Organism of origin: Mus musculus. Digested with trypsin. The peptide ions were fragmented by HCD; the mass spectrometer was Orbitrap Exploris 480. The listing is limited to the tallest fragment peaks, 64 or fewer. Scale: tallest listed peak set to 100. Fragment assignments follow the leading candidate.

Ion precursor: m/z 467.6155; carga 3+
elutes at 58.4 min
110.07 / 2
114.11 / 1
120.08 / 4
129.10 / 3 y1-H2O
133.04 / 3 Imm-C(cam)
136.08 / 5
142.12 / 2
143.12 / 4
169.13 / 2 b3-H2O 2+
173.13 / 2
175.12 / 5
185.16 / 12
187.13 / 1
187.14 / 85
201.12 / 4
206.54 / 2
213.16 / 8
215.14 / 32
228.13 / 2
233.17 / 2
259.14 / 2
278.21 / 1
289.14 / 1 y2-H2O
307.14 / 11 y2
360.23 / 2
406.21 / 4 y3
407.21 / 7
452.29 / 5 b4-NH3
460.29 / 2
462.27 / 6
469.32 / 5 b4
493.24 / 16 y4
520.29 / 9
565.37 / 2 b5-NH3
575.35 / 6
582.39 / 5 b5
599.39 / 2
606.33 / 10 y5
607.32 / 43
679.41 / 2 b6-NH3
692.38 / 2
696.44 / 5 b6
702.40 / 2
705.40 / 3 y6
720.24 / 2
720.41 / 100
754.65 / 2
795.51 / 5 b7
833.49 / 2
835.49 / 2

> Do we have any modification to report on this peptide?
Yes, carbamidomethylation on C11.

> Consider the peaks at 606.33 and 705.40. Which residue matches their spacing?
They sit 99.07 apart, and that matches valine (V) (residue mass 99.07).

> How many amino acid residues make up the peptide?
The peptide has 12 residues.

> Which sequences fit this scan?
KLININVLSVC[+57.0215]K
Estimated probability: 0.99
Close rivals: nothing close
Likely co-fragmented peptide: TILSLMTR (2+, m/z 467.77): y1 at 175.12, b2 at 215.14, y3 at 407.21, y4 at 520.29, y5 at 607.32, y6 at 720.41